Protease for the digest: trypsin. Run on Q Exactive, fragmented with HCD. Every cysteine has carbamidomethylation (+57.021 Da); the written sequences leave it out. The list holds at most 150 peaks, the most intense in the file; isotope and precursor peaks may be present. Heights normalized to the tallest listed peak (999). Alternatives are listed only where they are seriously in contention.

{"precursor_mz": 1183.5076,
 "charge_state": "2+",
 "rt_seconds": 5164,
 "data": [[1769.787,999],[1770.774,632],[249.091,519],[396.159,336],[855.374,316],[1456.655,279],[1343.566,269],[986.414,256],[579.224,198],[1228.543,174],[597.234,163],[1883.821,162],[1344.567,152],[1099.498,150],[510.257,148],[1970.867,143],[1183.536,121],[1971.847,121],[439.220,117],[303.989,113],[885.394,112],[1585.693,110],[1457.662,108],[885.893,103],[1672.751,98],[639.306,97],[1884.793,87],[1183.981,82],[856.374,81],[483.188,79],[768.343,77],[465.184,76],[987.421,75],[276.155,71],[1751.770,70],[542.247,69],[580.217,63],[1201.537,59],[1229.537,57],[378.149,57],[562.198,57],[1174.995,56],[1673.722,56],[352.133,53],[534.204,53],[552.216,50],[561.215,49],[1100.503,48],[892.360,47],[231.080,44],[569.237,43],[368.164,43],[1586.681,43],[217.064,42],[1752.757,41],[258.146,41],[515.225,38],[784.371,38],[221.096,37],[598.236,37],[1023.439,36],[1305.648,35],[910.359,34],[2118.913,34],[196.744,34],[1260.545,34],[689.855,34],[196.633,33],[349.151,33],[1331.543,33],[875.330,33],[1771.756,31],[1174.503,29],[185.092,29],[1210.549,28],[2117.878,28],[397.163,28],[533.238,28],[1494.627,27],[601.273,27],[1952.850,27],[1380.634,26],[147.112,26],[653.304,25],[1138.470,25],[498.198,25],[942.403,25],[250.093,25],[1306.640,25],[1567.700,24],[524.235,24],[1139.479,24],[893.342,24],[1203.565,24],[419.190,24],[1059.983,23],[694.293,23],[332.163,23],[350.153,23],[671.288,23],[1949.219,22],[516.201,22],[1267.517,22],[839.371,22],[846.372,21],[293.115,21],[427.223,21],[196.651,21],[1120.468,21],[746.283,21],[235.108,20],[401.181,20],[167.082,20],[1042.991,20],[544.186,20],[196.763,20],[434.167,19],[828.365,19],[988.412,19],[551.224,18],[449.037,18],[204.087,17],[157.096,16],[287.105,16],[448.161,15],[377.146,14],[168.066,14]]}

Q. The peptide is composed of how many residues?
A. It has 20 residues.

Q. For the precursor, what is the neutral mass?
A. The m/z less the proton mass (1.00728), all multiplied by 2, is 2365.001 Da.

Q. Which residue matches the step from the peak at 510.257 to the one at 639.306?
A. The spacing of 129.049 matches glutamate (E), whose residue mass is 129.043.

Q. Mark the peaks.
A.
147.112,y1
185.092,b2-CH4SO
221.096,a2
231.080,b2-H2O
235.108,int. FS
249.091,b2
250.093,b2 isotope
258.146,y2-H2O
276.155,y2
293.115,int. YE
332.163,b3-CH4SO
349.151,int. FSN
368.164,a3
378.149,b3-H2O
396.159,b3
397.163,b3 isotope
419.190,b4-CH4SO
439.220,y3
465.184,b4-H2O
483.188,b4
510.257,y4
533.238,b5-CH4SO
542.247,int. PSELD
569.237,a5
579.224,b5-H2O
597.234,b5
598.236,b5 isotope
639.306,y5
671.288,int. PSELDE
694.293,b6
768.343,y6
855.374,y7
856.374,y7 isotope
885.394,y15²⁺
885.893,y15²⁺ isotope
892.360,b8-H2O
893.342,b8-NH3
910.359,b8
986.414,y8
987.421,y8 isotope
1023.439,b9
1099.498,y9
1100.503,y9 isotope
1120.468,b10-H2O
1138.470,b10
1139.479,b10 isotope
1174.503,p-H2O²⁺
1174.995,p-NH3²⁺
1228.543,y10
1229.537,y10 isotope
1267.517,b11
1343.566,y11
1344.567,y11 isotope
1456.655,y12
1457.662,y12 isotope
1494.627,b13-NH3
1567.700,y13-H2O
1585.693,y13
1751.770,y15-H2O
1769.787,y15
1883.821,y16
1952.850,y17-H2O
1970.867,y17

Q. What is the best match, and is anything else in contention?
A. {"M[+15.9949]TFSNPSELDELMSEEAYEK": 0.99}

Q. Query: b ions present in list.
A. b2, b3, b4, b5, b6, b8, b9, b10 and b11.

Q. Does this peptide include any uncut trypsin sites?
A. The peptide contains none.

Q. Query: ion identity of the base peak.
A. Ion y15 is the peak at m/z 1769.787: the last 15 residues (PSELDELMSEEAYEK), charge 1+.